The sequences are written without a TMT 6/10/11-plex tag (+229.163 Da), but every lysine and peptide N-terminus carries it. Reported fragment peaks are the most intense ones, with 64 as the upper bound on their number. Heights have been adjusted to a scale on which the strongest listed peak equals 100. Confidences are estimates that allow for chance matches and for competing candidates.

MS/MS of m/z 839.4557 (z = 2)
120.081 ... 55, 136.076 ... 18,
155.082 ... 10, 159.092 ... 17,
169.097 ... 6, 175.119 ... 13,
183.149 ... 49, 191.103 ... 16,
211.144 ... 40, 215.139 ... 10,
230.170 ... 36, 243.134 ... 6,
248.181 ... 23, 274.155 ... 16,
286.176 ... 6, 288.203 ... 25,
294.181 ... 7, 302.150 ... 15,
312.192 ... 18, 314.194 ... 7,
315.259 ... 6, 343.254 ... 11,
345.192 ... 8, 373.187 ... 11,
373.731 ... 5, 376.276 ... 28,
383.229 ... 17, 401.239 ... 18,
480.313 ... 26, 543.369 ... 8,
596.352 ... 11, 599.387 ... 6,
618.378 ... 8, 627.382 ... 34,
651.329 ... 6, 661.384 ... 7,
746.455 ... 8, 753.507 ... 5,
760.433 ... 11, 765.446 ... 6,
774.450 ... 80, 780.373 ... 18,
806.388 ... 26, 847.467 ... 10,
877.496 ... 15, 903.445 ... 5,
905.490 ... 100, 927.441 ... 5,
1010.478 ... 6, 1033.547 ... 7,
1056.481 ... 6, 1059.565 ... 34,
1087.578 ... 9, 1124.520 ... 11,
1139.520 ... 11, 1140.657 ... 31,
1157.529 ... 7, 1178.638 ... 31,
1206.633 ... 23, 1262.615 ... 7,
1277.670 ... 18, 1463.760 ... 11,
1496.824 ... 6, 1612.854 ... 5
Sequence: LHFFMPGFAPLTA
Estimated probability: 99%
Modifications: only the fixed ones; Monoisotopic mass: 1676.8952 Da; Observed mass: 1676.897 Da
Explained peaks:
191.103: y(2)
401.239: y(4)
343.254: b(1)
480.313: b(2)
627.382: b(3)
774.450: b(4)
905.490: b(5)
1059.565: b(7)
1206.633: b(8)
1277.670: b(9)
286.176: y(3)-H2O
383.229: y(4)-H2O
315.259: a(1)
599.387: a(3)
746.455: a(4)
877.496: a(5)
1178.638: a(8)
155.082: int PG
169.097: int AP
183.149: int PL-CO
211.144: int PL
215.139: int LT
294.181: int PLT-H2O
302.150: int PGF
312.192: int PLT
373.187: int PGFA
120.081: F immonium
230.170: whole tag

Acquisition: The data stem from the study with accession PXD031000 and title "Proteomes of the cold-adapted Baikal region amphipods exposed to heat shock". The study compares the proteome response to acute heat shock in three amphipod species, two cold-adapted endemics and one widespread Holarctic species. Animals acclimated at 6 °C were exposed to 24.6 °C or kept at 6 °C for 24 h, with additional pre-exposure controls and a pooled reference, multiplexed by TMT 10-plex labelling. Sample conditions: organism: Eulimnogammarus cyaneus; material: whole body; mixed conditions: heat shock (24.6 °C, 24 h), control 6 °C before and after exposition, pooled reference. Protein cleavage by trypsin. Mass spectrometer: Q Exactive. Note that fragments of known charge are reported as if singly charged.